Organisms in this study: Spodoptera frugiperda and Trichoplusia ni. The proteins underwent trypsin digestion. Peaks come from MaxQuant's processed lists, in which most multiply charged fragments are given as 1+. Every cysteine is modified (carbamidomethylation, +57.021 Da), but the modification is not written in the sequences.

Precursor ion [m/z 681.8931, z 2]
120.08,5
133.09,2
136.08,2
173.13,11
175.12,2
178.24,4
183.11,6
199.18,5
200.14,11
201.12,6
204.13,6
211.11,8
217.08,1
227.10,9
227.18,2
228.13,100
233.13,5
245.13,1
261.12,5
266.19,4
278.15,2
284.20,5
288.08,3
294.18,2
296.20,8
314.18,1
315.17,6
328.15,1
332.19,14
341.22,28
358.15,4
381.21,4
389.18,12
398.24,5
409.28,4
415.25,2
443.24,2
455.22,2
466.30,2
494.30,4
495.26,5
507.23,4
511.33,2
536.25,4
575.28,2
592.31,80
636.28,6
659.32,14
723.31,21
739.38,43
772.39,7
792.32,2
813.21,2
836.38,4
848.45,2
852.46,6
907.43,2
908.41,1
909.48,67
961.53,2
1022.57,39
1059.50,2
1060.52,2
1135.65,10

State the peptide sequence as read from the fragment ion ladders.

The precursor is at m/z 681.8931, its charge is 2+, and its neutral mass is 1361.772 Da.

Starting from water plus a proton (19.018), the y series reads from the C-terminus:
y2 204.13: +185.11 = possibly G + K
y3 332.19: +128.06 = Q
y4 495.26: +163.07 = Y
y5 592.31: +97.05 = P
y6 739.38: +147.07 = F
y7 852.46: +113.08 = L/I
y8 909.48: +57.02 = G
y9 1022.57: +113.09 = L/I
y10 1135.65: +113.08 = L/I
What is left from the last y ion to MH+: 227.13 = possibly A + R, or L/I + N, or Q + V

b ions, from the N-terminus, starting at a proton (1.007):
b2 228.13: +227.12 = possibly A + R, or L/I + N, or Q + V
b3 341.22: +113.09 = L/I
b5 511.33: +170.11 = possibly A + V, or G + L/I

What the steps support is <gap 227.12>LLGLFPYQ<gap 185.11>; they leave the rest open. L is written for L/I.

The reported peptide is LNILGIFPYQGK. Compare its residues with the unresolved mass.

227.12 = LN (calculated 227.127)
185.11 = GK (calculated 185.116)
Whole peptide: calculated 1361.771 Da, measured 1361.772.

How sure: confident, 99%
Annotated peaks:
y2	204.13
y3	332.19
y4	495.26
y5	592.31
y6	739.38
y7	852.46
y8	909.48
y9	1022.57
y10	1135.65
b2	228.13
b3	341.22
b5	511.33
y3-NH3	315.17
y5-NH3	575.28
b2-NH3	211.11
b5-NH3	494.30
a2	200.14
IL-CO internal	199.18
IL internal	227.18
PY-CO internal	233.13
FP internal	245.13
PY internal	261.12
ILG internal	284.20
PYQ internal	389.18
NILG internal	398.24
FPYQ internal	536.25
Imm-F	120.08
Imm-Y	136.08